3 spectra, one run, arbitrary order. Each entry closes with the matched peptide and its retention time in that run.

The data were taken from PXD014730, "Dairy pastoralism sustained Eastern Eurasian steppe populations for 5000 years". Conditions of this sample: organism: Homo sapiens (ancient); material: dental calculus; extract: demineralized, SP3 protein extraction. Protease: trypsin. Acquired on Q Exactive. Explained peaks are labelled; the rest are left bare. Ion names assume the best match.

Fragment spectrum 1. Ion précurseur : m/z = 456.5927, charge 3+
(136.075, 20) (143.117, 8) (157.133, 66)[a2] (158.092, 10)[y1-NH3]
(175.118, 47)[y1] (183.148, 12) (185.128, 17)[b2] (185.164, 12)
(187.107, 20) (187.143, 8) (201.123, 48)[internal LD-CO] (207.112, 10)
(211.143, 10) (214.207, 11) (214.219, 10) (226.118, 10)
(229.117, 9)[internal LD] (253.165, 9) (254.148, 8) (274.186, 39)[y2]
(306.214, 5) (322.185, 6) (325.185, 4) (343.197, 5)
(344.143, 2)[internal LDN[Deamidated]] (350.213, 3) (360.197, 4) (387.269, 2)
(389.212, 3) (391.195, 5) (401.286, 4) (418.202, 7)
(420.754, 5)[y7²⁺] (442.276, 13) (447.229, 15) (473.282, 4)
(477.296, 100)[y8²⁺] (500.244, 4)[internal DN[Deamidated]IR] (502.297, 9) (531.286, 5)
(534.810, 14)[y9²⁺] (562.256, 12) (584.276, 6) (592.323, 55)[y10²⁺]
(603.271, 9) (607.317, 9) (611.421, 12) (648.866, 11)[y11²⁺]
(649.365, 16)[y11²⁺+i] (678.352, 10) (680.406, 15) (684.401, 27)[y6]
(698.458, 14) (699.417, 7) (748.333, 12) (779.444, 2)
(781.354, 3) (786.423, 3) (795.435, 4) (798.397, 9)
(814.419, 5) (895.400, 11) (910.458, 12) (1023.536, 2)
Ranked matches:
1. ALDN[Deamidated]IRPALEVR (0.99)
Elution time: 55.5 minutes

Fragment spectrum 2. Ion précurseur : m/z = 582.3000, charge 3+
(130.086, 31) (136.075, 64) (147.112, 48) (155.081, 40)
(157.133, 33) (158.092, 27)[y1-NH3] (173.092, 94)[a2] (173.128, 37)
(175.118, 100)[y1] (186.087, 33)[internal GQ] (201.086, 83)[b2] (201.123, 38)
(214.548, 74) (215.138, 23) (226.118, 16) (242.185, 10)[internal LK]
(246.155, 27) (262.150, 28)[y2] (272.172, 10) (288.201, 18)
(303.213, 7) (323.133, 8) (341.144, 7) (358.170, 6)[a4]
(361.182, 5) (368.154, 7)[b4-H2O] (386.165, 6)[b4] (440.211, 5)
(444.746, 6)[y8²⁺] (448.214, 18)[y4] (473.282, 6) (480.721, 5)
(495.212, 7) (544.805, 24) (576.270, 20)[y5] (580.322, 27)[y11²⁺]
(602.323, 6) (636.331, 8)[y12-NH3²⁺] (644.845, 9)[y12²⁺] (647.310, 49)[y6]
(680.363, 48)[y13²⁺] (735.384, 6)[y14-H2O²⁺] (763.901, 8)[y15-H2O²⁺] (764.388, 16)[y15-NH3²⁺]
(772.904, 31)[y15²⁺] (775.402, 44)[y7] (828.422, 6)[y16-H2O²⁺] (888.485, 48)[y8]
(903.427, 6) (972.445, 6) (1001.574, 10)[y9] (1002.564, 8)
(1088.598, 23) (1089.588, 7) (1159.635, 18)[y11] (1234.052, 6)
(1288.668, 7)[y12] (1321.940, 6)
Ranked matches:
1. AEGQAQ[Deamidated]SAILKAQGESR (0.95)
Elution time: 37.1 minutes

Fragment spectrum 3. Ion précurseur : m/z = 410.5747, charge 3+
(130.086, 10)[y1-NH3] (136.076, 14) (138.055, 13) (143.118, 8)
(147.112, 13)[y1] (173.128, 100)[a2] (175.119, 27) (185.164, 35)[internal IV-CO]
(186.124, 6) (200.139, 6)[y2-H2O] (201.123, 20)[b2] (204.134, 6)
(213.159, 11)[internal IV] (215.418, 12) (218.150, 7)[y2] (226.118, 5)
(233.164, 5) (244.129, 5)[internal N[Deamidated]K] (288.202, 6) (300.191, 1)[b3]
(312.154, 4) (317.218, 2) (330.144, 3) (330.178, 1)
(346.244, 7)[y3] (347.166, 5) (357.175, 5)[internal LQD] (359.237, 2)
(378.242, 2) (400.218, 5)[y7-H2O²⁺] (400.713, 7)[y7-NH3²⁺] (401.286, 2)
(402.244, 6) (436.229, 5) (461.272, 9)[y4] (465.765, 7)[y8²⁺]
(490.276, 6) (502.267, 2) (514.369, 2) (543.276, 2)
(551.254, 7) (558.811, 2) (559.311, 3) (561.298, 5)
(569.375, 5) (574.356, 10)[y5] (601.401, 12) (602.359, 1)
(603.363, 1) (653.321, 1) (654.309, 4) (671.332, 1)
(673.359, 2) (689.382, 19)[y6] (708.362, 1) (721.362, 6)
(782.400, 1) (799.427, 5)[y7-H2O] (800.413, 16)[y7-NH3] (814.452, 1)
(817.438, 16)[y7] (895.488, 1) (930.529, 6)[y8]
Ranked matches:
1. SIVLQDIN[Deamidated]KAK (0.99)
Elution time: 46.6 minutes